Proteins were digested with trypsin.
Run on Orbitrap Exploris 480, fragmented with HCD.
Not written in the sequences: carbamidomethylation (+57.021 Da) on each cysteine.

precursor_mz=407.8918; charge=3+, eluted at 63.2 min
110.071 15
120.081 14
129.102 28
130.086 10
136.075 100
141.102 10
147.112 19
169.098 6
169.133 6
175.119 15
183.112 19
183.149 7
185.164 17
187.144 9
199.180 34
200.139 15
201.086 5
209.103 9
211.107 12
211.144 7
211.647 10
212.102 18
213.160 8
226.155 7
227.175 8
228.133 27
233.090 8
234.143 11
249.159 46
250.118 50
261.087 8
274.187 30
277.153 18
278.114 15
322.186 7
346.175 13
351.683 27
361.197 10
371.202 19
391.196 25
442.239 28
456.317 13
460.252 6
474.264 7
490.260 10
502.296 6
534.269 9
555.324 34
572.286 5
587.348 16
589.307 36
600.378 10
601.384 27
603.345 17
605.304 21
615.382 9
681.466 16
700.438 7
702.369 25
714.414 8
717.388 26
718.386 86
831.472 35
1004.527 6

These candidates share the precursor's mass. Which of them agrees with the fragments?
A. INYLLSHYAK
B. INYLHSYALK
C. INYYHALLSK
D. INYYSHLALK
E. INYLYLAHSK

E.

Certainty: 0.99
Peak annotations:
| m/z | ion |
|---|---|
| 110.071 | H immonium |
| 129.102 | y1-H2O |
| 130.086 | y1-NH3 |
| 136.075 | Y immonium |
| 147.112 | y1 |
| 200.139 | a2 |
| 211.107 | b2-NH3 |
| 228.133 | b2 |
| 234.143 | y2 |
| 322.186 | int LAH |
| 371.202 | y3 |
| 391.196 | b3 |
| 442.239 | y4 |
| 555.324 | y5 |
| 718.386 | y6 |
| 831.472 | y7 |